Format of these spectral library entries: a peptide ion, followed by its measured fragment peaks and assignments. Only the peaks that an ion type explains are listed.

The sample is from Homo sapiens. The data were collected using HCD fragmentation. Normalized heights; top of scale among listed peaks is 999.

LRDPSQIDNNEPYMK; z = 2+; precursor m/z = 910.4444
129.103 165 <y1-H2O>
130.088 99 <y1-NH3>
136.077 63 <imm(Y)>
147.114 207 <y1>
253.168 109 <b2-NH3>
260.145 63 <y2-H2O>
261.126 227 <y2-NH3>
270.195 95 <b2>
278.156 397 <y2>
385.223 480 <b3>
392.167 101 <internal PYM>
441.221 59 <y3>
538.274 999 <y4>
569.309 71 <b5>
577.290 60 <b10++>
641.809 139 <b11++>
681.826 62 <b12-NH3++>
690.345 91 <b12++>
782.456 82 <a7>
810.453 233 <b7>
895.406 230 <y7>
901.438 98 <precursor-H2O++>
901.933 346 <precursor-NH3++>
925.483 476 <b8>
1010.435 99 <y8>
1039.524 102 <b9>
1153.580 140 <b10>
1254.615 311 <a11>
1265.589 63 <b11-NH3>
1282.613 896 <b11>
1435.676 228 <y12>
1542.740 212 <b13>
1673.763 114 <b14>
Assignment confidence: confident

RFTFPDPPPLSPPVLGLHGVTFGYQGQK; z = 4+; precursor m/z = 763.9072
129.102 187 <y1-H2O>
136.076 164 <imm(Y)>
147.113 148 <y1>
167.118 167 <internal PP-CO>
195.113 252 <internal PP>
213.087 158 <internal PD>
298.176 232 <internal PLS>
332.192 304 <y3>
395.229 221 <internal PPLS>
431.215 304 <b7++>
460.251 166 <y4>
552.292 517 <b4>
611.304 217 <y11++>
680.336 248 <y6>
731.402 588 <y21+++>
747.350 233 <b6-NH3>
827.406 193 <y7>
850.957 217 <y16++>
861.425 463 <b7>
899.486 999 <y17++>
928.452 358 <y8>
942.999 228 <y18++>
943.504 319 <y18++ 13C>
1027.514 151 <y9>
1048.074 301 <y20++>
1048.575 444 <y20++ 13C>
1084.541 507 <y10>
1221.601 373 <y11>
1391.706 196 <y13>
1700.921 167 <y16>
Assignment confidence: confident

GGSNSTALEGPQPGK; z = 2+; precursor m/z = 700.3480
129.103 104 <y1-H2O>
147.114 96 <y1>
155.082 36 <internal GP>
184.073 35 <b3-H2O>
202.083 169 <b3>
204.135 136 <y2>
226.120 90 <internal PQ>
283.177 45 <y3-H2O>
298.115 52 <b4-H2O>
299.101 34 <b4-NH3>
301.188 999 <y3>
385.145 41 <b5-H2O>
526.301 102 <y5>
557.235 42 <b7-H2O>
583.324 528 <y6>
694.359 90 <y7-H2O>
712.364 357 <y7>
825.450 356 <y8>
896.489 411 <y9>
997.531 290 <y10>
1084.574 157 <y11>
Assignment confidence: confident

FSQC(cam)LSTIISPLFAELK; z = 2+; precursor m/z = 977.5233
120.081 375 <imm(F)>
147.113 154 <y1>
246.127 278 <internal C(cam)L-CO>
260.196 232 <y2>
274.122 245 <internal C(cam)L>
289.097 203 <internal QC(cam)>
298.177 153 <internal ISP>
345.156 341 <b3-H2O>
348.155 323 <internal FAE>
358.214 218 <internal PLF>
363.166 250 <b3>
371.230 190 <y3-H2O>
376.128 292 <internal SQC(cam)>
402.181 220 <internal QC(cam)L>
445.244 141 <internal SPLF>
460.276 418 <y4>
461.241 163 <internal LFAE>
523.198 200 <b4>
558.292 240 <internal PLFAE>
607.345 502 <y5>
671.379 188 <internal PLFAEL>
817.482 999 <y7>
904.513 784 <y8>
1017.597 756 <y9>
1130.685 210 <y10>
1231.726 230 <y11>
1318.762 638 <y12>
1431.850 176 <y13>
Assignment confidence: confident

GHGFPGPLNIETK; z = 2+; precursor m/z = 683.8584
110.072 173 <imm(H)>
120.081 141 <imm(F)>
129.102 229 <y1-H2O>
130.086 230 <y1-NH3>
147.113 400 <y1>
167.093 197 <a2>
195.088 670 <b2>
234.098 65 <b3-H2O>
248.160 174 <y2>
252.109 671 <b3>
371.182 304 <a4>
399.177 311 <b4>
470.260 166 <internal LNIE>
592.346 77 <internal PGPLNI>
604.330 70 <y5>
814.468 78 <y7>
871.489 102 <y8>
950.528 78 <y9-H2O>
968.540 999 <y9>
1115.611 73 <y10>
1172.630 256 <y11>
Assignment confidence: confident